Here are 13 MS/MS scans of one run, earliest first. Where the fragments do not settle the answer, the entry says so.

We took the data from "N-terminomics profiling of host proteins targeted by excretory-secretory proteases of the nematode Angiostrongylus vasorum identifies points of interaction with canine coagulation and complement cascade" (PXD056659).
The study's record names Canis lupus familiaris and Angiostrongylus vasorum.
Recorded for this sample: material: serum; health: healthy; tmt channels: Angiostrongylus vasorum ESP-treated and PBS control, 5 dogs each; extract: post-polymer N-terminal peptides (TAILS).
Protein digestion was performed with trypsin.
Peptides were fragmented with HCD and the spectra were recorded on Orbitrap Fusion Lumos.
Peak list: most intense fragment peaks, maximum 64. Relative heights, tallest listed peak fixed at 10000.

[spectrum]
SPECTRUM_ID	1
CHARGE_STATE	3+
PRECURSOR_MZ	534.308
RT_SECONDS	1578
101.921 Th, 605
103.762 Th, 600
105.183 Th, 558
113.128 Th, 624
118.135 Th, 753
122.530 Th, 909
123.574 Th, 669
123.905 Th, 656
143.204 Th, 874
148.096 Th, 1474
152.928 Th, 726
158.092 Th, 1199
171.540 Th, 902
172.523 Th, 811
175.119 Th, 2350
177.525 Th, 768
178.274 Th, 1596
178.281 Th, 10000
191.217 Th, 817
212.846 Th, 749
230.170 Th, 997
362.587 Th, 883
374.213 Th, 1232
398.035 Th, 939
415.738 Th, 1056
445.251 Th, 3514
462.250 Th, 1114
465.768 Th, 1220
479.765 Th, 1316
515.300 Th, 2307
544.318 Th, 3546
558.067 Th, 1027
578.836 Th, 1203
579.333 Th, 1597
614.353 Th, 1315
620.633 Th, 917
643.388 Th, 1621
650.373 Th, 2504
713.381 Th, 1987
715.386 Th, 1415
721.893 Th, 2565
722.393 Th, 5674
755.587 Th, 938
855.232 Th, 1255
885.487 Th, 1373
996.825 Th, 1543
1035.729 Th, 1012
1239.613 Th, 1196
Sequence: SRDK(+229.16)NQVVAAAGR
Confidence in the match: very high, 99%
Modified residues: a TMT 6/10/11-plex tag on K4
Theoretical neutral mass: 1599.9008 Da
Ion assignments: y1-NH3 at 158.092; y1 at 175.119; cleaved tag at 230.170; y4 at 374.213; b5^2+ at 415.738; y5 at 445.251; b6^2+ at 479.765; y6 at 544.318; b8^2+ at 578.836; b8^2+ M+1 at 579.333; b9^2+ at 614.353; y7 at 643.388; y9 at 885.487

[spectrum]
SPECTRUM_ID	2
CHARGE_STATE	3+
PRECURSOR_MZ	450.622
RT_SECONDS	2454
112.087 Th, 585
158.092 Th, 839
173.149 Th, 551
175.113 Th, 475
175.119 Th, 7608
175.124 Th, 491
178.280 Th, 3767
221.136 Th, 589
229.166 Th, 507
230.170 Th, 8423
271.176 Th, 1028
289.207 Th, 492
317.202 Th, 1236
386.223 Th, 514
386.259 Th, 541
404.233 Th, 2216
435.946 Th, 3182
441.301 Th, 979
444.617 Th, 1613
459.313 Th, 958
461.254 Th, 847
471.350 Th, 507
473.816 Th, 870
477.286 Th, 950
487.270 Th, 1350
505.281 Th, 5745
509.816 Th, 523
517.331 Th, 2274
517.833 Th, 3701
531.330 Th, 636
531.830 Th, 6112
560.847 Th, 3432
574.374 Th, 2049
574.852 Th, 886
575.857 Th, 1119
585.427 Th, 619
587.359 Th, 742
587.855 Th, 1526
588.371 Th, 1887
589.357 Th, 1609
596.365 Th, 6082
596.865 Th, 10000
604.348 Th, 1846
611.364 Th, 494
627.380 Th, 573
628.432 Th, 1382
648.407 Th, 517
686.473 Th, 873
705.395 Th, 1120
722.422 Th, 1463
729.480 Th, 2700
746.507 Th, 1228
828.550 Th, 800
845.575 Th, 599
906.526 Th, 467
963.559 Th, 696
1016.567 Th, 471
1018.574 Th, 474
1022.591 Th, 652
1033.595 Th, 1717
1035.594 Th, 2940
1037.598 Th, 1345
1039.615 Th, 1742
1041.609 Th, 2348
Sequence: (+229.16)-SSTVTK(+229.16)LR
Confidence in the match: very high, 99%
Modified residues: a TMT 6/10/11-plex tag on the N-terminus and a TMT 6/10/11-plex tag on K6
Theoretical neutral mass: 1348.8444 Da
Ion assignments: imm(R-NH3) at 112.087; y1-NH3 at 158.092; y1 at 175.119; cleaved tag at 230.170; y2-NH3 at 271.176; a1 at 289.207; b1 at 317.202; b2-H2O at 386.223; b2 at 404.233; precursor-H2O^3+ at 444.617; y6^2+ at 473.816; a3 at 477.286; b3-H2O at 487.270; b3 at 505.281; y7^2+ at 517.331; b6^2+ at 531.830; b7^2+ at 588.371; b4 at 604.348; y3-NH3 at 628.432; b5 at 705.395; y4-NH3 at 729.480; y4 at 746.507; y5-NH3 at 828.550; y5 at 845.575

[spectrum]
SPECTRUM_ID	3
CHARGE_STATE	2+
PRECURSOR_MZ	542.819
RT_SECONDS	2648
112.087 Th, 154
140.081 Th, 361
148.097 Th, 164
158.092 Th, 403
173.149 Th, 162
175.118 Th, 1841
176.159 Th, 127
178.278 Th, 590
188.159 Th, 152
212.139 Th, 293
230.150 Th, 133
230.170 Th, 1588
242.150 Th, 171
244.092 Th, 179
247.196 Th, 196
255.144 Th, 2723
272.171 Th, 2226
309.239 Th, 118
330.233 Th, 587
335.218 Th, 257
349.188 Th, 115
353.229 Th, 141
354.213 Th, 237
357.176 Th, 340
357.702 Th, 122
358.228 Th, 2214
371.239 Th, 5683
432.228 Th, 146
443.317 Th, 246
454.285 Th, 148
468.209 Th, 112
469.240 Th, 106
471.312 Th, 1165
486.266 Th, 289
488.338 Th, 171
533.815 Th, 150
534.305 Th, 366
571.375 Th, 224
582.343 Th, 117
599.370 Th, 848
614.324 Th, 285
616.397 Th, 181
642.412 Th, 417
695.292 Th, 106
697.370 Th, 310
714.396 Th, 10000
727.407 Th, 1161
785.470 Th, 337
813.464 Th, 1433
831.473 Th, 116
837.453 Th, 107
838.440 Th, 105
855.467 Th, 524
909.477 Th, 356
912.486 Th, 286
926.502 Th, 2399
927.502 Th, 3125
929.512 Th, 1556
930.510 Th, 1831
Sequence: (+229.16)-QLQDVPR
Confidence in the match: very high, 99%
Modified residues: a TMT 6/10/11-plex tag on the N-terminus
Theoretical neutral mass: 1083.6239 Da
Ion assignments: imm(R-NH3) at 112.087; y1-NH3 at 158.092; y1 at 175.118; cleaved tag at 230.170; int(LQ) at 242.150; int(QD) at 244.092; y2-NH3 at 255.144; y2 at 272.171; a1 at 330.233; y3-H2O at 353.229; y3-NH3 at 354.213; int(LQD) at 357.176; b1 at 358.228; y3 at 371.239; a2 at 443.317; b2-NH3 at 454.285; y4-NH3 at 469.240; b2 at 471.312; y4 at 486.266; precursor-H2O^2+ at 533.815; precursor-NH3^2+ at 534.305; a3 at 571.375; b3-NH3 at 582.343; b3 at 599.370; y5 at 614.324; b4-NH3 at 697.370; b4 at 714.396; y6 at 727.407; a5 at 785.470; b5 at 813.464

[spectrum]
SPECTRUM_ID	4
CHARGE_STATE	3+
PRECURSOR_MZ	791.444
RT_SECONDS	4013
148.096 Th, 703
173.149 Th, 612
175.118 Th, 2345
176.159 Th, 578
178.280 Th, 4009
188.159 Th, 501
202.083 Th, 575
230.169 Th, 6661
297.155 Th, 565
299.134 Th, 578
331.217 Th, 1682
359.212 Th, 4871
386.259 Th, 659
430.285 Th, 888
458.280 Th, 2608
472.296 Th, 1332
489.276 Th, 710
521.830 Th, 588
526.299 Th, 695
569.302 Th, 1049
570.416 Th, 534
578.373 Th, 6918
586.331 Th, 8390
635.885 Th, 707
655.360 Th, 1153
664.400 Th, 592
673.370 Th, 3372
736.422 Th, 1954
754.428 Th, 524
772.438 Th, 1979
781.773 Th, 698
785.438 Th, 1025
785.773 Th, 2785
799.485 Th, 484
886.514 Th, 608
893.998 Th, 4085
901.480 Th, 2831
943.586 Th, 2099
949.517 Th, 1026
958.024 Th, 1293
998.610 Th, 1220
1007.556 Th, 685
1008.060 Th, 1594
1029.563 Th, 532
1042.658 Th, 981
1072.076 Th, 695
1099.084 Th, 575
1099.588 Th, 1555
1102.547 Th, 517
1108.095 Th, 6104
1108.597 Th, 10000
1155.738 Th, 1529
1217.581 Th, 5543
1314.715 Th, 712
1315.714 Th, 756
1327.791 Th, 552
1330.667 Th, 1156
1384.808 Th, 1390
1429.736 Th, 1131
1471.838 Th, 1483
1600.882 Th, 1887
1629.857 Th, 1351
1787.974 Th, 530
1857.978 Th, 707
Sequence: (+229.16)-EVQSVESGGDLVK(+229.16)PGGSLR
Confidence in the match: moderate, 75%
Ion assignments: y1 at 175.118; int(SGG) at 202.083; cleaved tag at 230.169; int(PGGS) at 299.134; a1 at 331.217; b1 at 359.212; a2 at 430.285; b2 at 458.280; y7^2+ at 472.296; y5 at 489.276; y8^2+ at 521.830; int(LVK(+229.16)) at 570.416; y9^2+ at 578.373; y10^2+ at 635.885; b4-H2O at 655.360; y11^2+ at 664.400; b4 at 673.370; y13^2+ at 736.422; b5-H2O at 754.428; b5 at 772.438; precursor-H2O^3+ at 785.438; precursor-NH3^3+ at 785.773; b13^2+ at 893.998; b6 at 901.480; y7 at 943.586; y17-NH3^2+ at 949.517; y17^2+ at 958.024; y18^2+ at 1007.556; y18^2+ M+1 at 1008.060; y8 at 1042.658; b9 at 1102.547; y9 at 1155.738; b10 at 1217.581; y11 at 1327.791; b11 at 1330.667; y12 at 1384.808; b12 at 1429.736; y13 at 1471.838; y14 at 1600.882

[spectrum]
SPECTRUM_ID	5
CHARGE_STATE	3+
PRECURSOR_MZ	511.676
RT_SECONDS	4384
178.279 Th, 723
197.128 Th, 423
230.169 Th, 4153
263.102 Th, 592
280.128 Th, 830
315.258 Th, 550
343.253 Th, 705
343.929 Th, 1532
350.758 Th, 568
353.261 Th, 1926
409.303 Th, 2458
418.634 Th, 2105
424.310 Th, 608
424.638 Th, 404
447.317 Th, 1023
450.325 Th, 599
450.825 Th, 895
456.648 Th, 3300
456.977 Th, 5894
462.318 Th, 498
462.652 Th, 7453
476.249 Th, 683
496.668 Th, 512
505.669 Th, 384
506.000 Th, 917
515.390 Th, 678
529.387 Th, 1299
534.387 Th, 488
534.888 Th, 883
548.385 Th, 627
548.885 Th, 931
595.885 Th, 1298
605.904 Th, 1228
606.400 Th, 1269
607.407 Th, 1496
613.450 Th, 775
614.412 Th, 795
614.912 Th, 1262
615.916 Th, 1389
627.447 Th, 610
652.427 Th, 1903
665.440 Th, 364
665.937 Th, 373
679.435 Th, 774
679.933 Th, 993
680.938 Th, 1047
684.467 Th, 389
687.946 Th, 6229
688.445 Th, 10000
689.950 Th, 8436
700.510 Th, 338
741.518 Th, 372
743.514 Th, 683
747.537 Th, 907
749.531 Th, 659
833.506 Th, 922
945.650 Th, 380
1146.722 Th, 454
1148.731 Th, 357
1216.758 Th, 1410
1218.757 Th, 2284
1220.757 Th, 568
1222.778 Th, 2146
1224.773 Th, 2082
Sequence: (+229.16)-LK(+229.16)K(+229.16)PVNF
Confidence in the match: moderate, 65%
Ion assignments: cleaved tag at 230.169; y2-NH3 at 263.102; y2 at 280.128; a1 at 315.258; b1 at 343.253; b2^2+ at 350.758; y4 at 476.249; precursor-H2O^3+ at 505.669; precursor-NH3^3+ at 506.000; b3^2+ at 529.387; y6^2+ at 595.885; b5^2+ at 627.447; b6^2+ at 684.467; b2 at 700.510; y5 at 833.506

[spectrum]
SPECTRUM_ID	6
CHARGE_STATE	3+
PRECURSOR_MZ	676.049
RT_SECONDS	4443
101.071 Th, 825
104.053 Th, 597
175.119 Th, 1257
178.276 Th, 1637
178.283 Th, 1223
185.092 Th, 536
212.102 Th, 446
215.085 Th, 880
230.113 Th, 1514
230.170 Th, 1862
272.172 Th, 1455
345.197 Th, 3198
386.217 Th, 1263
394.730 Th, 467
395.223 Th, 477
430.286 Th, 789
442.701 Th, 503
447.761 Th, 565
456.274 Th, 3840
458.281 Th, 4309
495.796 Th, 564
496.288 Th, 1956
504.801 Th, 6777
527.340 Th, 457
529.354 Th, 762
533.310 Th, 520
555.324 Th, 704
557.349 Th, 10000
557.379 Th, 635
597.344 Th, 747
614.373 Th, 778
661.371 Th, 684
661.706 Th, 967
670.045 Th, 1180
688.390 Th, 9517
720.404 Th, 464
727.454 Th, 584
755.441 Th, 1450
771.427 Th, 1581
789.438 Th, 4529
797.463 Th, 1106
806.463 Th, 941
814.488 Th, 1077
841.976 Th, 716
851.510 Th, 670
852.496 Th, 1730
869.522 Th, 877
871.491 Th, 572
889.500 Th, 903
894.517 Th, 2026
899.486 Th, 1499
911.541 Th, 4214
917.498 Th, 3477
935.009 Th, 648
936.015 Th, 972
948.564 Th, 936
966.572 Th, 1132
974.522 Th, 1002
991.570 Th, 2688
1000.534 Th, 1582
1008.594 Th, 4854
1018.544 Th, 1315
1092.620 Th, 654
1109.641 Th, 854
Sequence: (+229.16)-DIVMTQTPPSLRVSPR
Confidence in the match: moderate, 75%
Ion assignments: imm(Q) at 101.071; imm(M) at 104.053; y1 at 175.119; int(PS) at 185.092; int(TQ-H2O) at 212.102; int(TQ) at 230.113; cleaved tag at 230.170; y2 at 272.172; b1 at 345.197; a2 at 430.286; y8-NH3^2+ at 447.761; y8^2+ at 456.274; b2 at 458.281; y9-H2O^2+ at 495.796; y9-NH3^2+ at 496.288; y9^2+ at 504.801; a3 at 529.354; y10^2+ at 555.324; b3 at 557.349; y5-NH3 at 597.344; y5 at 614.373; precursor-H2O^3+ at 670.045; b4 at 688.390; y6 at 727.454; b5-H2O at 771.427; b5 at 789.438; y7-NH3 at 797.463; y7 at 814.488; a6 at 889.500; y8-NH3 at 894.517; b6-H2O at 899.486; y8 at 911.541; b6 at 917.498; y9-NH3 at 991.570; b7-H2O at 1000.534; y9 at 1008.594; b7 at 1018.544; y10-NH3 at 1092.620; y10 at 1109.641

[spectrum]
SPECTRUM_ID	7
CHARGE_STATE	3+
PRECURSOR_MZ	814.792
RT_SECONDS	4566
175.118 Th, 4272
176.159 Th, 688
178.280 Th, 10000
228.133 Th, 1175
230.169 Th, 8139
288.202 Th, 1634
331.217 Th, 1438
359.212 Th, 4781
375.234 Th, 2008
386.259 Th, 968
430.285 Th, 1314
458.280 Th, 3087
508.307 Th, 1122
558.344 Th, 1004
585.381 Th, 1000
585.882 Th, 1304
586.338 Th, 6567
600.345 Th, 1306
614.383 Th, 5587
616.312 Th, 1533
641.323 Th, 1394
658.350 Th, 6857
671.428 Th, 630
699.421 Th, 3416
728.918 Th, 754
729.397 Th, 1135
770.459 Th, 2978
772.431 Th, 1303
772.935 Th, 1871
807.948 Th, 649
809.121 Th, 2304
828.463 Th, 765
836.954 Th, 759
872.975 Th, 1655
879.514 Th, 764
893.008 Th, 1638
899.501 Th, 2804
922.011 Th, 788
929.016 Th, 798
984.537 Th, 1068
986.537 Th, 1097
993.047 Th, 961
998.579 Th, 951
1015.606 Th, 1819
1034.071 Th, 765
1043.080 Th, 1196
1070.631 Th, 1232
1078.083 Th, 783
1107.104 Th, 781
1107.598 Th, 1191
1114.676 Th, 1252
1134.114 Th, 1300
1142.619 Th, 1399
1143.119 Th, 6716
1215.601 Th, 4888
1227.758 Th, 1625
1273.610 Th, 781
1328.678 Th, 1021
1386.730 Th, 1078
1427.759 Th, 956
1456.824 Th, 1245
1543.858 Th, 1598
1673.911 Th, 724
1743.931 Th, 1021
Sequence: (+229.16)-EVQLAESGEDLVK(+229.16)PGGSLR
Confidence in the match: moderate, 75%
Ion assignments: y1 at 175.118; cleaved tag at 230.169; y2 at 288.202; a1 at 331.217; b1 at 359.212; y3 at 375.234; a2 at 430.285; b2 at 458.280; a3 at 558.344; b3 at 586.338; a4 at 671.428; b4 at 699.421; y12^2+ at 728.918; b5 at 770.459; y13^2+ at 772.431; y13^2+ M+1 at 772.935; y14^2+ at 836.954; b6 at 899.501; b13^2+ at 929.016; y17-NH3^2+ at 984.537; b7 at 986.537; y17^2+ at 993.047; y18-NH3^2+ at 1034.071; b17^2+ at 1078.083; y12 at 1456.824; y13 at 1543.858; y15 at 1743.931

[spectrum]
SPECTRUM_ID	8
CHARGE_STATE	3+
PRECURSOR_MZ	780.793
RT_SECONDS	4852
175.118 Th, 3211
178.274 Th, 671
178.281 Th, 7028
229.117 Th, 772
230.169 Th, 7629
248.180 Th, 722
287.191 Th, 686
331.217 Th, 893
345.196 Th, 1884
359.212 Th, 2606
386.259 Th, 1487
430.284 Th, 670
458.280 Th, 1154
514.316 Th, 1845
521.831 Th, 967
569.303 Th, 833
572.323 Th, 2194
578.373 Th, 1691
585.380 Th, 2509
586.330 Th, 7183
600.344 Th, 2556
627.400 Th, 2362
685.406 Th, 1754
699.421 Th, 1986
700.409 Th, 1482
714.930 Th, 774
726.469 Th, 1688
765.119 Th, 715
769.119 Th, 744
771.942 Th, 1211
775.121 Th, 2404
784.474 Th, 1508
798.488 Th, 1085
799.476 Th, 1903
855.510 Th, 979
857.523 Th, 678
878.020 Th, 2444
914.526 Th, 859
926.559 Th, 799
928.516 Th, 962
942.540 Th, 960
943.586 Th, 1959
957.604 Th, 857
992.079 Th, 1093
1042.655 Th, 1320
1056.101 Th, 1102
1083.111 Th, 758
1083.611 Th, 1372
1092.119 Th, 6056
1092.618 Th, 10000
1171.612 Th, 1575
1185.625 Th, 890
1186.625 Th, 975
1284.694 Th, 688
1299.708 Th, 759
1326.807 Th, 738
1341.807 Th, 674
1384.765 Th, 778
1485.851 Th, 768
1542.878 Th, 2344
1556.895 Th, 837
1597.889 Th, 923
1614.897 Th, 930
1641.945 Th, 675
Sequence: (+229.16)-EVQLVGSGGELVK(+229.16)PGGSLR
Confidence in the match: moderate, 75%
Ion assignments: y1 at 175.118; cleaved tag at 230.169; a1 at 331.217; b1 at 359.212; a2 at 430.284; b2 at 458.280; y8^2+ at 521.831; y9^2+ at 578.373; b4 at 699.421; y14^2+ at 771.942; precursor-NH3^3+ at 775.121; b5 at 798.488; b6 at 855.510; b13^2+ at 878.020; b7 at 942.540; y7 at 943.586; y8 at 1042.655; b10 at 1185.625; b10 M+1 at 1186.625; y11 at 1341.807; y13 at 1485.851; y14 at 1542.878; y15 at 1641.945

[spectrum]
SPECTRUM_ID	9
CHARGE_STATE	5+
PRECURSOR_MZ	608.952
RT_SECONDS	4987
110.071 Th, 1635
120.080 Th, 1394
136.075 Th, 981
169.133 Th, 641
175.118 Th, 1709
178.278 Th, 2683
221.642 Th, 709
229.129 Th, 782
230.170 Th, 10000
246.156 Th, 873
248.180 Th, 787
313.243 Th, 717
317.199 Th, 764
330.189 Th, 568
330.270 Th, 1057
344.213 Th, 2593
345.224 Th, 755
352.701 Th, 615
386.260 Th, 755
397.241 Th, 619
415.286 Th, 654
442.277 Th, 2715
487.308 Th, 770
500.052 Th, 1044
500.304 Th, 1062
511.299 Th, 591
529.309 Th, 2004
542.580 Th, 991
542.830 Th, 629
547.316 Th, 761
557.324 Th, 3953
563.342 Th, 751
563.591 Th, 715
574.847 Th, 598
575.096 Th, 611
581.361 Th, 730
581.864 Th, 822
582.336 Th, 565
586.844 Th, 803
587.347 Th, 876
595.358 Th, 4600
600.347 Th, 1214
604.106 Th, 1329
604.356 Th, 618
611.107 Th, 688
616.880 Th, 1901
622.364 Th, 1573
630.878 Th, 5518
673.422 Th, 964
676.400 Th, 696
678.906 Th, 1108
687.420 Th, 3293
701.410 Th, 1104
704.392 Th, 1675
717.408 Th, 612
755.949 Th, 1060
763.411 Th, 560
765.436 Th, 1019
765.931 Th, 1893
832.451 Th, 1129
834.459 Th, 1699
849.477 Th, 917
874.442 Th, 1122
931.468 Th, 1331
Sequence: (+229.16)-NVNFQK(+229.16)AIHEK(+229.16)LGQ(-17.03)YASPVAR
Confidence in the match: moderate, 75%
Ion assignments: imm(H) at 110.071; imm(F) at 120.080; imm(Y) at 136.075; y1 at 175.118; y4^2+ at 221.642; y2-NH3 at 229.129; cleaved tag at 230.170; y2 at 246.156; b1 at 344.213; y3 at 345.224; a2 at 415.286; y4 at 442.277; int(EK(+229.16)) at 487.308; y5-H2O at 511.299; y5 at 529.309; b10^3+ at 547.316; b3 at 557.324; y6-H2O at 582.336; b6-NH3^2+ at 586.844; b6-NH3^2+ M+1 at 587.347; b6^2+ at 595.358; y6 at 600.347; b7-NH3^2+ at 622.364; b7^2+ at 630.878; a4 at 676.400; b8-NH3^2+ at 678.906; b8^2+ at 687.420; y11^2+ at 701.410; b4 at 704.392; b9^2+ at 755.949; y7 at 763.411; y12^2+ at 765.931; b5 at 832.451; y13^2+ at 834.459; y8 at 874.442; y9 at 931.468

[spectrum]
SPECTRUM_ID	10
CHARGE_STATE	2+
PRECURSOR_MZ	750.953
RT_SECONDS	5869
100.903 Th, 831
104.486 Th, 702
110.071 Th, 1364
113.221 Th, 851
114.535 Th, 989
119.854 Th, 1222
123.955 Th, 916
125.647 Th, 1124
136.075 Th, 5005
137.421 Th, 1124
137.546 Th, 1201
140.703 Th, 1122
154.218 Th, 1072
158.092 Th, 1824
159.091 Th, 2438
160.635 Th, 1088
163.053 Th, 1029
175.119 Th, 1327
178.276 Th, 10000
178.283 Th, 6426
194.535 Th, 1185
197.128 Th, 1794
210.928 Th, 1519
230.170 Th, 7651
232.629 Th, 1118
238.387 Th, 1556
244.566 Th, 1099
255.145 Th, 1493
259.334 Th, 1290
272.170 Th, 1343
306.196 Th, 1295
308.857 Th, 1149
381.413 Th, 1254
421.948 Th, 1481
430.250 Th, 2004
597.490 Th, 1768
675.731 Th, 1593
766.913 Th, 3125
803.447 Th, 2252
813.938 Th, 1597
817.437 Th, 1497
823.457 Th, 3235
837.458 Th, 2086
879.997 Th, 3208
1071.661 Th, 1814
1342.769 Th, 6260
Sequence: (+229.16)-AEPLYILVTPR
Confidence in the match: moderate, 70%
Ion assignments: imm(Y) at 136.075; y1-NH3 at 158.092; y1 at 175.119; cleaved tag at 230.170; y2-NH3 at 255.145; y2 at 272.170; b2 at 430.250; b5 at 803.447; y9 at 1071.661

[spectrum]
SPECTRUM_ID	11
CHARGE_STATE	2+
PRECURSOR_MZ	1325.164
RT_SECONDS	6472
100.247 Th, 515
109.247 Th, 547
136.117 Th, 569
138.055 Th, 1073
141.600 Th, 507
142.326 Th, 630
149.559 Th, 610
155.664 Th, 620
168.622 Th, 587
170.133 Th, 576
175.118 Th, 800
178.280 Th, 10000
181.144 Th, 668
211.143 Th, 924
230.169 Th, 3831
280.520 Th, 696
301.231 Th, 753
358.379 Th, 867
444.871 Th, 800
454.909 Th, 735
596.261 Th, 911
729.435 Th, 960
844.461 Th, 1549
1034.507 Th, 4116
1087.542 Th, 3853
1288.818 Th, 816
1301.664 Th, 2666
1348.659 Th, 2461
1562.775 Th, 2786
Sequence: (+229.16)-ALSK(+100.02)DQDFNPAVPLVENFC(+57.02)R
Confidence in the match: low, 40%
Ion assignments: y1 at 175.118; int(PL) at 211.143; cleaved tag at 230.169; y4 at 596.261; b4 at 729.435; b5 at 844.461; y8 at 1034.507; b7 at 1087.542; y11 at 1301.664; b9 at 1348.659; y13 at 1562.775

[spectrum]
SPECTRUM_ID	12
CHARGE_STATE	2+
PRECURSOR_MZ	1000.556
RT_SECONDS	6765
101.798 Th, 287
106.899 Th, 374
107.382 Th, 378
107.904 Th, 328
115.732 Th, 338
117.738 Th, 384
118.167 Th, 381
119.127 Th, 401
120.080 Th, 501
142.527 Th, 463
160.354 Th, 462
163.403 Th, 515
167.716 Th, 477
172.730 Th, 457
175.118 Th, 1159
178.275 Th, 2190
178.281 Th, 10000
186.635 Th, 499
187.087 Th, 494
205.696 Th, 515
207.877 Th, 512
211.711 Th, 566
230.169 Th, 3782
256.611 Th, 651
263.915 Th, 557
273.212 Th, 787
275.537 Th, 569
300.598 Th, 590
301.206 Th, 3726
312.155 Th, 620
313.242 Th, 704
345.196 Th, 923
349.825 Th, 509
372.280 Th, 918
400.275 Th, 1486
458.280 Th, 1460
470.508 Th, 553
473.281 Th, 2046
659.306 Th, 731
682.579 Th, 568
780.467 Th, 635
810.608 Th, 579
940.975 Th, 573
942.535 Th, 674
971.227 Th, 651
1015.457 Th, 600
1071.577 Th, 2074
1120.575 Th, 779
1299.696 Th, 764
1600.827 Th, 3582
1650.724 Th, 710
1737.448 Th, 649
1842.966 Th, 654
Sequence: (+229.16)-AVPGFLDEIQLDVQAR
Confidence in the match: high, 90%
Modified residues: a TMT 6/10/11-plex tag on the N-terminus
Theoretical neutral mass: 1999.0941 Da
Ion assignments: imm(F) at 120.080; y1 at 175.118; cleaved tag at 230.169; a1 at 273.212; b1 at 301.206; a2 at 372.280; b2 at 400.275; y4 at 473.281; int(PGFLDE) at 659.306; y8 at 942.535; y9 at 1071.577; y14 at 1600.827

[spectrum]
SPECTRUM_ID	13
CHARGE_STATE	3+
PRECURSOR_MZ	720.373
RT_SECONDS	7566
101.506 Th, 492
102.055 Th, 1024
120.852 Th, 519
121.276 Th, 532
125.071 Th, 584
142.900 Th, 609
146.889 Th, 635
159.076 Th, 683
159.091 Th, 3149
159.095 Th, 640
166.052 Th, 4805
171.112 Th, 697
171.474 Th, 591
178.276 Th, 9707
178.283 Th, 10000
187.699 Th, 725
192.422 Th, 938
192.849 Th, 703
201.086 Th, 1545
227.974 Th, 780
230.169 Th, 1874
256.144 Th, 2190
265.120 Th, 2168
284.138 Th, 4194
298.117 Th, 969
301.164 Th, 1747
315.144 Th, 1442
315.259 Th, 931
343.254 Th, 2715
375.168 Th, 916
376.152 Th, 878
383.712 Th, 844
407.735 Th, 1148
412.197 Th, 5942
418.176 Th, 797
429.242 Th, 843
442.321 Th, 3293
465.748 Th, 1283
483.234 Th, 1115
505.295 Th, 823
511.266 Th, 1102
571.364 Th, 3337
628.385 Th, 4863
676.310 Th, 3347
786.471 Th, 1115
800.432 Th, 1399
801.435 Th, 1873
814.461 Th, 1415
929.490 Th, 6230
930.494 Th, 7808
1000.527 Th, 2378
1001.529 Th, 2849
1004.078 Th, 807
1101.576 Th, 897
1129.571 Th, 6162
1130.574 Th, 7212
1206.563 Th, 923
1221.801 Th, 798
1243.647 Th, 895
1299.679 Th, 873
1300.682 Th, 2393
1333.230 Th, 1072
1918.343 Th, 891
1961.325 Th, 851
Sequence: (+229.16)-IVEGWDAEIGLAPWQVM(+15.99)
Confidence in the match: very high, 99%
Modified residues: a TMT 6/10/11-plex tag on the N-terminus and oxidation on M17
Theoretical neutral mass: 2158.0972 Da
Ion assignments: imm(E) at 102.055; imm(W) at 159.091; y1 at 166.052; cleaved tag at 230.169; y2 at 265.120; a1 at 315.259; b1 at 343.254; y3-H2O at 375.168; y3-NH3 at 376.152; int(PWQ) at 412.197; b2 at 442.321; int(APWQ) at 483.234; int(PWQV) at 511.266; b3 at 571.364; b4 at 628.385; y5 at 676.310; a5 at 786.471; b5 at 814.461; b6 at 929.490; b7 at 1000.527; b7 M+1 at 1001.529; a8 at 1101.576; b8 at 1129.571; b8 M+1 at 1130.574; b10 at 1299.679